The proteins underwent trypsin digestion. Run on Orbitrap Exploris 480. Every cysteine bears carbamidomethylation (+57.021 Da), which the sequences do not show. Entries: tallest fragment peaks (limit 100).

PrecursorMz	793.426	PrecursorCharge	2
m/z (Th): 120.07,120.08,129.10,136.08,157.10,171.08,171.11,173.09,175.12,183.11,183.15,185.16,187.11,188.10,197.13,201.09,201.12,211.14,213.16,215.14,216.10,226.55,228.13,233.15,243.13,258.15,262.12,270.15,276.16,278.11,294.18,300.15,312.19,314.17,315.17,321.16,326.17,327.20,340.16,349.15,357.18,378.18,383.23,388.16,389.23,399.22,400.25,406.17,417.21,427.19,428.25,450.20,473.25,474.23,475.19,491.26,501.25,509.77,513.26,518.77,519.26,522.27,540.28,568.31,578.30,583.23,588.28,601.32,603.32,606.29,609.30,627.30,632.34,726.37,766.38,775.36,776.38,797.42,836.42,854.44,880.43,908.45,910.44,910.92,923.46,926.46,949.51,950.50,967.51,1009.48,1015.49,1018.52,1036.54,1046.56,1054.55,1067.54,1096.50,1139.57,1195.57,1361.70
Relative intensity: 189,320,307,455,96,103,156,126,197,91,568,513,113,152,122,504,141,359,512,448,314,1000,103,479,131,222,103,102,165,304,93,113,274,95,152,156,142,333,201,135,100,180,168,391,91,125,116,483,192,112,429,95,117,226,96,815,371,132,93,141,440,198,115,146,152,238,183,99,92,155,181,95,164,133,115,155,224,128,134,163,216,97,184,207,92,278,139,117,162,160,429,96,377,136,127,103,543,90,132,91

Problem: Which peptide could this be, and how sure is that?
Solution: VINTPGANSISVAELT (confidence 0.99)

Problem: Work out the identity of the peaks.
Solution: 120.07 (y1), 185.16 (a2), 213.16 (b2), 215.14 (y2-H2O), 233.15 (y2), 327.20 (b3), 400.25 (a4), 428.25 (b4), 601.32 (y6-H2O), 836.42 (b9-H2O), 854.44 (b9), 949.51 (b10-H2O), 950.50 (b10-NH3), 1036.54 (b11-H2O), 1054.55 (b11)